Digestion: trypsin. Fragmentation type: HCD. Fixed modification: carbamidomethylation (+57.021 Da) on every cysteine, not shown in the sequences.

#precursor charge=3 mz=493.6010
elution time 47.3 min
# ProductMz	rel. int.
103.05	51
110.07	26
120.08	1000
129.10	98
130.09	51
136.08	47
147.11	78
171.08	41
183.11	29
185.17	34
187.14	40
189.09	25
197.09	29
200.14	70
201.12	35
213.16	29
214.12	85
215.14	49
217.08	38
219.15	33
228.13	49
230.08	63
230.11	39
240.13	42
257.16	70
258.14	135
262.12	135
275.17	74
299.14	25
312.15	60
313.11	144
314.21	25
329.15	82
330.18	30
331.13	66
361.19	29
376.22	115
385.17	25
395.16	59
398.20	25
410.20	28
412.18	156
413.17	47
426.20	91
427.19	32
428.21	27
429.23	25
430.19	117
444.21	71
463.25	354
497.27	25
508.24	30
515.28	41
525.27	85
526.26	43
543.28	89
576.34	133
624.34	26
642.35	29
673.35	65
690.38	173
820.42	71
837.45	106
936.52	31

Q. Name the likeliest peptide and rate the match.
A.
1. VNDTIVFNISTQK (secure, 99%)

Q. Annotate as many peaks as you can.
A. {"y1": 147.11, "y2": 275.17, "y3": 376.22, "y4": 463.25, "y5": 576.34, "y6": 690.38, "y7": 837.45, "y8": 936.52, "b2": 214.12, "b3": 329.15, "b4": 430.19, "b5": 543.28, "b6": 642.35, "y1-H2O": 129.10, "y1-NH3": 130.09, "y2-H2O": 257.16, "y2-NH3": 258.14, "y6-NH3": 673.35, "y7-NH3": 820.42, "b2-NH3": 197.09, "b4-H2O": 412.18, "b4-NH3": 413.17, "b5-H2O": 525.27, "b6-H2O": 624.34, "a5": 515.28, "int ST-H2O": 171.08, "int IS-H2O": 183.11, "int IV-CO": 185.17, "int TI-CO": 187.14, "int ST": 189.09, "int NI-CO": 200.14, "int IS": 201.12, "int IV": 213.16, "int TI": 215.14, "int NI": 228.13, "int ND": 230.08, "int TQ": 230.11, "int FN": 262.12, "int NDT-H2O": 313.11, "int TIV": 314.21, "int NDT": 331.13, "int VFN": 361.19, "int DTIV": 429.23, "int NDTI": 444.21, "immonium F": 120.08}